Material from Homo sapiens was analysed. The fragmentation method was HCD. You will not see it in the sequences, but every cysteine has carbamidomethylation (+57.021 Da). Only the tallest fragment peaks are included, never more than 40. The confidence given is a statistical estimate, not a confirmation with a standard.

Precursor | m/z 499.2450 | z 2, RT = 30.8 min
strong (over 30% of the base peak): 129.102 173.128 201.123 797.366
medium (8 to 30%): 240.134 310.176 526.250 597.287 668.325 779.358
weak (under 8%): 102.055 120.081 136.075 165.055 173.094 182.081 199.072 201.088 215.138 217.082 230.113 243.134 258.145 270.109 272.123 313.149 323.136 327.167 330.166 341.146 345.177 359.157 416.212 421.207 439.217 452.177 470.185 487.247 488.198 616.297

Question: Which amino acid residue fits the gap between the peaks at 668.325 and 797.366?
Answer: Peak-to-peak difference 129.041; matches glutamate (E), residue mass 129.043.

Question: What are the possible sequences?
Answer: {"SLEAASEKY": "almost certain"}

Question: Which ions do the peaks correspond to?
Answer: [(182.081, "y1 +Y"), (310.176, "y2 +K"), (439.217, "y3 +E"), (526.250, "y4 +S"), (597.287, "y5 +A"), (668.325, "y6 +A"), (797.366, "y7 +E"), (201.123, "b2 +SL"), (330.166, "b3 +E"), (421.207, "y3-H2O"), (779.358, "y7-H2O"), (173.128, "a2"), (199.072, "int. SE-H2O"), (201.088, "int. EA"), (215.138, "int. LE-CO"), (217.082, "int. SE"), (230.113, "int. AAS"), (240.134, "int. EK-H2O"), (243.134, "int. LE"), (258.145, "int. EK"), (272.123, "int. EAA"), (327.167, "int. SEK-H2O"), (345.177, "int. SEK"), (359.157, "int. EAAS"), (416.212, "int. ASEK"), (102.055, "immonium E"), (136.075, "immonium Y")]

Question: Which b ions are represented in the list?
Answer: b2 and b3.

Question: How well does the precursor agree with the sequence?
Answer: Error in ppm: -0.9 (calculated m/z 499.2455).

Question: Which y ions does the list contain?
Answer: y1, y2, y3, y4, y5, y6 and y7.

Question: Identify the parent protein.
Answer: Tropomyosin alpha-4 chain (TPM4, P67936), residues 170 to 178.